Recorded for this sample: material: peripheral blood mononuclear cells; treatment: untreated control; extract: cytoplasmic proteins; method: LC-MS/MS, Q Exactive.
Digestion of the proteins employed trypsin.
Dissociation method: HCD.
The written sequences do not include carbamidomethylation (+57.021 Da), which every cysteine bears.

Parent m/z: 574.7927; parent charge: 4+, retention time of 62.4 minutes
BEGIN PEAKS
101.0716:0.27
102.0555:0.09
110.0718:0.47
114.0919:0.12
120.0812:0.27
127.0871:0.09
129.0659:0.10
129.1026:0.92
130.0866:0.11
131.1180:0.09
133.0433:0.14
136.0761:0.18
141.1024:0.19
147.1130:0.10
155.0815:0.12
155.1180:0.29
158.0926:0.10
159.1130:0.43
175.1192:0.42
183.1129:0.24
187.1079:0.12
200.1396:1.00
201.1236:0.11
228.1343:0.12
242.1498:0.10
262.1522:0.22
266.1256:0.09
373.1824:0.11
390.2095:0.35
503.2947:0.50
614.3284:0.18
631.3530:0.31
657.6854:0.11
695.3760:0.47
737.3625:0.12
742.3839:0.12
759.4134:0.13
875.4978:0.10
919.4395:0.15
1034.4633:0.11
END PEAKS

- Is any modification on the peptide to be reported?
  Negative.

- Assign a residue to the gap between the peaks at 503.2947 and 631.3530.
  The residue matching the gap of 128.0583 is glutamine (Q), residue mass 128.0586.

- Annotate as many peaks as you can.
  175.1192 -> y1 +R, 262.1522 -> y2 +S, 390.2095 -> y3 +Q, 503.2947 -> y4 +L, 631.3530 -> y5 +Q, 759.4134 -> y6 +Q, 919.4395 -> y7 +C, 1034.4633 -> y8 +D, 228.1343 -> b2 +NI, 158.0926 -> y1-NH3, 373.1824 -> y3-NH3, 614.3284 -> y5-NH3, 742.3839 -> y6-NH3, 200.1396 -> a2, 242.1498 -> int IQ, 266.1256 -> int HQ, 101.0716 -> Q immonium, 110.0718 -> H immonium, 133.0433 -> C(cam) immonium

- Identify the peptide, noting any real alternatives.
  1) NIQATLHQKDLDCQQLQSR (99%)

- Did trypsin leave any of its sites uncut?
  The chain stayed uncut after K9, which makes 1.